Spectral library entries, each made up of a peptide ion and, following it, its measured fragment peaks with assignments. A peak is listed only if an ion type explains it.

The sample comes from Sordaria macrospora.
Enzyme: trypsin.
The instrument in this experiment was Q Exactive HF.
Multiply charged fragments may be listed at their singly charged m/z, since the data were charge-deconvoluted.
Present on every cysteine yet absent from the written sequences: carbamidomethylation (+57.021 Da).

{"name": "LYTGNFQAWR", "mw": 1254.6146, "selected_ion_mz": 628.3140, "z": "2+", "peakList": [[120.081, 7, "F immonium"], [136.076, 100, "Y immonium"], [175.119, 15, "y1"], [249.160, 49, "a2"], [277.156, 8, "b2"], [432.235, 7, "y3"], [707.359, 4, "y5"], [878.432, 7, "y7"], [979.471, 32, "y8"]]}
Estimated probability: 0.99

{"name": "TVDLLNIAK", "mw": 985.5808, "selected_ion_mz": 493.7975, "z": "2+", "peakList": [[72.082, 20, "V immonium"], [74.061, 9, "a1"], [84.082, 6, "K-NH3 immonium"], [86.097, 38, "L/I immonium"], [129.103, 9, "y1-H2O"], [130.087, 2, "y1-NH3"], [147.114, 6, "y1"], [173.129, 100, "a2"], [199.181, 2, "int LL-CO"], [201.124, 20, "b2"], [218.151, 7, "y2"], [227.178, 2, "int LL"], [228.135, 5, "int LN"], [229.119, 6, "int DL"], [316.151, 2, "b3"], [331.238, 1, "y3"], [341.220, 2, "int LLN"], [342.202, 3, "int DLL"], [445.277, 5, "y4"], [456.247, 6, "int DLLN"], [671.441, 2, "y6"], [786.476, 8, "y7"]]}
Estimated probability: 0.99

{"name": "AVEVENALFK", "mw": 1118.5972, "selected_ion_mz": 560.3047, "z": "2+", "peakList": [[84.045, 3, "E-H2O immonium"], [84.082, 7, "K-NH3 immonium"], [86.097, 36, "L/I immonium"], [87.057, 2, "N immonium"], [102.056, 8, "E immonium"], [120.082, 17, "F immonium"], [129.103, 7, "y1-H2O"], [130.087, 3, "y1-NH3"], [143.118, 100, "a2"], [147.114, 9, "y1"], [171.113, 33, "b2"], [185.127, 1, "int AL"], [201.124, 8, "int VE-CO"], [229.118, 2, "int VE"], [244.092, 2, "int EN"], [294.182, 9, "y2"], [300.155, 3, "b3"], [315.131, 2, "int ENA"], [407.266, 2, "y3"], [414.195, 2, "int VENA"], [592.350, 2, "y5"], [703.372, 2, "y6-H2O"], [721.389, 6, "y6"], [820.450, 5, "y7"], [949.495, 6, "y8"]]}
Estimated probability: 0.99